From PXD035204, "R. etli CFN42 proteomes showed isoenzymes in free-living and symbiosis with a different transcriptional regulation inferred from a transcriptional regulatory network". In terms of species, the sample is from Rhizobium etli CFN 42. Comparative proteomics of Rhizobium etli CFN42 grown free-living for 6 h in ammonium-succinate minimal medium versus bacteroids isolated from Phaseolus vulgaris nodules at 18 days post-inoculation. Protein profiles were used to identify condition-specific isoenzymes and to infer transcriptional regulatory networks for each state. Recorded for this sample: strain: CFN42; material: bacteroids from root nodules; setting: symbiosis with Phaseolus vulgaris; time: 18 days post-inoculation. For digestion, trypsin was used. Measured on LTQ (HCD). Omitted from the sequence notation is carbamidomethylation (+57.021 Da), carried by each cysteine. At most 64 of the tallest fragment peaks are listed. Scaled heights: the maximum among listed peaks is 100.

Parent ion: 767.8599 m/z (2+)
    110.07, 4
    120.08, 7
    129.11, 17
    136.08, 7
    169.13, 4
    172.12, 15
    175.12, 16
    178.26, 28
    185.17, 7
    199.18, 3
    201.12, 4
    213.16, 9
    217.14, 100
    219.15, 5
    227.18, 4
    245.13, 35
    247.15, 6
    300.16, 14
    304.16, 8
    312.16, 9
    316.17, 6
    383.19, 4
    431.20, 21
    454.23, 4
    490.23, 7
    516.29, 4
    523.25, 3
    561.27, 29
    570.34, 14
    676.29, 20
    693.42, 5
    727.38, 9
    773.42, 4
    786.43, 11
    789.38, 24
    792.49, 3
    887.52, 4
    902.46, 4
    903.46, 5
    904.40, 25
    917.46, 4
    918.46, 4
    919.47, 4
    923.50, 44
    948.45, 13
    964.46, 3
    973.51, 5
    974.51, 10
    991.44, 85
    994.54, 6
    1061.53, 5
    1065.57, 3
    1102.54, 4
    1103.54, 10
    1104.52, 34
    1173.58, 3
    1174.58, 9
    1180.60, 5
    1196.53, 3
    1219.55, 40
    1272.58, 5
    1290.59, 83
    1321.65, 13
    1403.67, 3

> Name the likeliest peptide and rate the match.
MIADLSDLDAGEER
Confidence: high
Runners-up: nothing close

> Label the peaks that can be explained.
- a(2), 217.14
- y(9), 991.44
- y(12), 1290.59
- y(11), 1219.55
- b(2), 245.13
- y(10), 1104.52
- y(5), 561.27
- y(8), 904.40
- y(7), 789.38
- b(4), 431.20
- y(6), 676.29
- y(1), 175.12
- internal IAD, 300.16
- y(2), 304.16
- y(4), 490.23
- b(3), 316.17
- y(12)-H2O, 1272.58
- internal LS, 201.12
- y(13), 1403.67
Looks chimeric with: IVFAEAEEEQVLR/2 at m/z 766.90, with b(2) 213.16, y(6) 773.42, y(7) 902.46, y(9) 1102.54, y(10) 1173.58